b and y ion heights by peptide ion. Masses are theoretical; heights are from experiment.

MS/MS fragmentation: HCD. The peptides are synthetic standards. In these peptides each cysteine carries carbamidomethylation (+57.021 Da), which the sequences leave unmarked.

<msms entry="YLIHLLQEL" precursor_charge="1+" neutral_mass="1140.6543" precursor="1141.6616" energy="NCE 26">
<productMz>527.2977 615.3712 640.3817 752.4301 753.4658 865.5142 881.5244 1010.5670</productMz>
<ab>48.6 2.9 100.0 46.9 80.2 14.4 60.8 80.1</ab>
<assignment>"b4" "y5" "b5" "y6" "b6" "y7" "b7" "b8"</assignment>
</msms>

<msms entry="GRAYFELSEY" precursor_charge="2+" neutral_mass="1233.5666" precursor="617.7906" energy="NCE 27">
<productMz>182.0812 311.1237 362.6743 398.1558 419.2163 448.2303 462.7323 511.2399 595.2987 724.3413 837.4254 924.4574 1053.5000</productMz>
<ab>95.7 11.2 5.3 10.4 9.9 8.4 7.5 3.5 16.0 70.6 77.3 66.1 100.0</ab>
<assignment>"y1" "y2" "b6++" "y3" "b7++" "b4" "b8++" "y4" "b5" "b6" "b7" "b8" "b9"</assignment>
</msms>

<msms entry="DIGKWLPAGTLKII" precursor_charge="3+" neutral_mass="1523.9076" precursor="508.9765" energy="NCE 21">
<productMz>132.1019 229.1183 245.1860 294.2100 322.7207 357.2027 373.2809 405.7291 406.7657 414.2347 441.2476 463.3077 469.7584 486.3650 520.2822 556.3474 587.4127 600.3140 620.3948 644.4341 648.9055 697.4138 713.3981 715.4713 812.5240 881.4880 938.5094 1152.6411</productMz>
<ab>8.0 28.2 4.3 4.6 4.7 7.3 4.7 31.8 97.3 2.0 16.8 1.6 5.5 9.3 2.8 1.1 8.1 5.1 1.6 42.0 100.0 18.8 65.7 17.4 17.8 5.4 2.7 1.6</ab>
<assignment>"y1" "b2" "y2" "y5++" "y6++" "b6++" "y3" "b7++" "y8++" "b4" "b8++" "y9++" "b9++" "y4" "b10++" "y10++" "y5" "b5" "y11++" "y6" "y12++" "b13++" "b6" "y7" "y8" "b8" "b9" "b11"</assignment>
</msms>

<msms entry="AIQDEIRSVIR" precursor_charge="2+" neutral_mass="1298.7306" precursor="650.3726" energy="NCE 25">
<productMz>175.1190 185.1284 288.2030 313.1870 372.2480 436.7693 474.3035 494.2827 557.2566 558.3120 743.4886 826.4418 1012.5422 1125.6262</productMz>
<ab>61.0 7.6 3.6 6.7 29.2 100.0 11.9 8.3 7.5 12.5 3.2 7.2 13.9 43.9</ab>
<assignment>"y1" "b2" "y2" "b3" "y6++" "y7++" "y4" "y8++" "b5" "y9++" "y6" "b7" "b9" "b10"</assignment>
</msms>

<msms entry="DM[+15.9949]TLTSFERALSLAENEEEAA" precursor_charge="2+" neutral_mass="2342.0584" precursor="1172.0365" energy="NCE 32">
<productMz>161.0921 263.0696 290.1347 364.1173 477.2014 578.2490 584.7688 684.8268 962.9515 1097.4932 1168.5303 1281.6144 1368.6464 1481.7305 1552.7676</productMz>
<ab>20.5 98.2 8.0 100.0 17.4 20.8 13.0 14.8 18.7 20.4 29.1 92.0 25.0 36.5 16.5</ab>
<assignment>"y2" "b2" "y3" "b3" "b4" "b5" "b10++" "b12++" "b17++" "b9" "b10" "b11" "b12" "b13" "b14"</assignment>
</msms>

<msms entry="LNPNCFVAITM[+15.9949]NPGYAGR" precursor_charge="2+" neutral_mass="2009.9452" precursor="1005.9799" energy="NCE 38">
<productMz>175.1190 228.1343 232.1404 303.1775 439.2299 466.2408 523.2623 599.2606 620.3151 734.3580 845.3975 881.3934 982.4411 1095.5251 1166.5623 1265.6307 1412.6991</productMz>
<ab>21.8 27.8 22.4 29.9 4.2 12.5 9.0 4.1 100.0 40.2 3.4 18.8 50.3 29.9 48.9 19.7 4.7</ab>
<assignment>"y1" "b2" "y2" "y3" "b4" "y4" "y5" "b5" "y6" "y7" "b7" "y8" "y9" "y10" "y11" "y12" "y13"</assignment>
</msms>

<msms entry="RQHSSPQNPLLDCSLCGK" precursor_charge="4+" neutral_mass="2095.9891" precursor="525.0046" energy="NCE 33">
<productMz>147.1128 204.1343 274.4720 285.1670 298.6486 312.4862 344.8372 362.6595 364.1649 411.2043 422.2259 468.2257 477.2490 509.2579 516.7521 564.2810 573.2941 581.7834 596.2899 629.8362 687.3497 724.3116 821.4012 838.3925 839.3386 935.4442 952.4227</productMz>
<ab>7.0 4.0 1.0 1.3 0.9 0.9 1.3 2.2 12.5 27.3 2.5 100.0 4.9 3.1 14.0 8.9 6.5 1.4 12.3 1.6 3.2 6.2 3.5 1.1 15.9 4.5 19.0</ab>
<assignment>"y1" "y2" "b7+++" "b2" "b5++" "b8+++" "b9+++" "y6++" "y3" "b7++" "b3" "b8++" "y4" "b4" "b9++" "y5" "b10++" "y10++" "b5" "b11++" "b12++" "y6" "b7" "y15++" "y7" "b8" "y8"</assignment>
</msms>

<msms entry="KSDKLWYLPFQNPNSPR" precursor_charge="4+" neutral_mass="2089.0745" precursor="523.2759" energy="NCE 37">
<productMz>175.1190 216.1343 272.1717 285.6534 331.1612 359.2037 379.7134 459.2562 461.2451 473.2467 517.7871 566.3135 570.2994 585.3067 587.3141 639.3282 639.8477 684.3423 703.8770 758.4196 812.4009 921.4828 959.4694 1034.5669 1278.6881</productMz>
<ab>8.2 1.1 12.7 34.9 4.0 20.0 1.4 4.5 6.6 34.6 23.9 12.5 100.0 0.9 0.8 10.3 2.6 23.6 1.0 3.7 2.4 4.5 0.8 15.5 1.4</ab>
<assignment>"y1" "b2" "y2" "y5++" "b3" "y3" "b6++" "b4" "b7++" "y4" "b8++" "b9++" "y5" "y10++" "y14+++" "b16+++" "b10++" "y6" "b11++" "b6" "y7" "b7" "y8" "b8" "b10"</assignment>
</msms>

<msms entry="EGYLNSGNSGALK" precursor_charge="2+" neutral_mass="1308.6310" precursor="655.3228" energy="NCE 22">
<productMz>147.1128 187.0713 260.1969 295.1689 331.2340 350.1347 388.2554 424.2170 463.2187 475.2875 480.7591 562.2908 577.2617 589.3304 646.3519 664.2937 733.3839 847.4268 960.5109</productMz>
<ab>15.2 10.0 10.7 2.4 2.2 55.8 6.0 3.3 17.8 10.2 18.0 18.3 12.2 3.3 66.7 7.8 80.0 100.0 36.0</ab>
<assignment>"y1" "b2" "y2" "y6++" "y3" "b3" "y4" "y9++" "b4" "y5" "y10++" "y11++" "b5" "y6" "y7" "b6" "y8" "y9" "y10"</assignment>
</msms>

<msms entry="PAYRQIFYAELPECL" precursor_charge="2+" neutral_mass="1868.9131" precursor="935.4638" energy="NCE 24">
<productMz>169.0972 292.1326 421.1751 438.7400 488.2616 518.2279 520.2716 555.7902 616.3202 620.3115 631.3120 676.8535 725.3799 729.4042 760.3546 789.9012 831.3917 851.4189 869.9165 876.4727 994.4550 1039.5360 1110.5731 1141.5234 1239.6157 1352.6997 1578.7952 1701.8304</productMz>
<ab>0.7 21.6 1.5 0.3 0.9 100.0 1.0 2.3 1.2 15.0 14.9 6.9 2.4 6.7 2.1 3.4 3.2 0.4 5.3 7.3 2.6 9.6 8.4 2.0 19.8 83.3 5.7 0.4</ab>
<assignment>"b2" "y2" "y3" "b7++" "b4" "y4" "b8++" "b9++" "b5" "b10++" "y5" "b11++" "b12++" "b6" "y6" "b13++" "y7" "y13++" "b14++" "b7" "y8" "b8" "b9" "y9" "b10" "b11" "b13" "y13"</assignment>
</msms>

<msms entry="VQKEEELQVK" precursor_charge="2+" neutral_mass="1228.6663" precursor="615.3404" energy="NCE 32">
<productMz>147.1128 228.1343 246.1812 501.7769 565.8062 856.4411 874.4517 1002.5466</productMz>
<ab>61.2 50.4 25.2 37.9 25.0 21.7 57.9 100.0</ab>
<assignment>"y1" "b2" "y2" "y8++" "y9++" "b7" "y7" "y8"</assignment>
</msms>